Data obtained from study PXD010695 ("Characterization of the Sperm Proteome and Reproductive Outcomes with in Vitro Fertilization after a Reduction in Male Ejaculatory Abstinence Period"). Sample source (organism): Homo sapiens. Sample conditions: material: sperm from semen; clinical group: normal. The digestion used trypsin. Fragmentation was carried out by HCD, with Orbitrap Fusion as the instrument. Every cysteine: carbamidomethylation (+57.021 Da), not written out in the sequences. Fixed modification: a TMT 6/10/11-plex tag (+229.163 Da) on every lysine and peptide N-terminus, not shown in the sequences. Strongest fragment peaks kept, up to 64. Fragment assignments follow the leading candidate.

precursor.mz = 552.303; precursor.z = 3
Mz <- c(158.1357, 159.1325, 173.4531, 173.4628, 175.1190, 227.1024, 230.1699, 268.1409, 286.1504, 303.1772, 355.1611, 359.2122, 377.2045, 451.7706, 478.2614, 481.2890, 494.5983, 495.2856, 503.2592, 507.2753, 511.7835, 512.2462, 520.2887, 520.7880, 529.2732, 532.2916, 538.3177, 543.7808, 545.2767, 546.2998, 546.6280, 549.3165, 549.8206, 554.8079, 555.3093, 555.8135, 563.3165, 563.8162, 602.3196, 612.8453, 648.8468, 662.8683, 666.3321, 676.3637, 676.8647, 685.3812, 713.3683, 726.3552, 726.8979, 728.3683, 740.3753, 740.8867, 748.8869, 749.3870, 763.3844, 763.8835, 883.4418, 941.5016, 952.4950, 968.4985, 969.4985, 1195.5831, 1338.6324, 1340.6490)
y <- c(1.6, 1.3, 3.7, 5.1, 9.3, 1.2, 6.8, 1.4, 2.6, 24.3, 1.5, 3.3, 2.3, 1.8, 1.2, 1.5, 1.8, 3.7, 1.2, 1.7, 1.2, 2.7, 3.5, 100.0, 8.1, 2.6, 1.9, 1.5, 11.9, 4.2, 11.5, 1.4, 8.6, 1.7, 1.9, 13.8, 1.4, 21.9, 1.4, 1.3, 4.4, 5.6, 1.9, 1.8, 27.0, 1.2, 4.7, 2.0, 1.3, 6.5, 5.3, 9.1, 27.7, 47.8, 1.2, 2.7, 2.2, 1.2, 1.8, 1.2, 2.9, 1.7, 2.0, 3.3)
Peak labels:
y1 +R: 175.1190
y2 +Q: 303.1772
y4 +PE: 529.2732
y5 +H: 666.3321
y7++ +KS: 555.8135
y9++ +AD: 648.8468
b1 +E: 359.2122
b3 +AD: 545.2767
b4++ +K: 451.7706
b5++ +S: 495.2856
b6++ +H: 563.8162
b8++ +PE: 676.8647
b9++ +Q: 740.8867
y2-NH3: 286.1504
y4-NH3: 512.2462
b6-H2O++: 554.8079
parent-H2O+++: 546.2998
parent-NH3+++: 546.6280
int. PEQ: 355.1611
tag ion: 230.1699
b6-H2O++ 13C: 555.3093
Likeliest peptide: EADKSHPEQR, probability 0.99
Modifications: only the fixed ones | Elemental formula: C64[13C]8H117N19[15N]2O23 | Intensity explained: 39% | Bond coverage: 7 of 9 | Protein: Na(+)/H(+) exchange regulatory cofactor NHE-RF1 (NHERF1, O14745) | Taxon: Homo sapiens | Observed mass: 1653.887 Da | Order taken from the database: A2-D3, P7-E8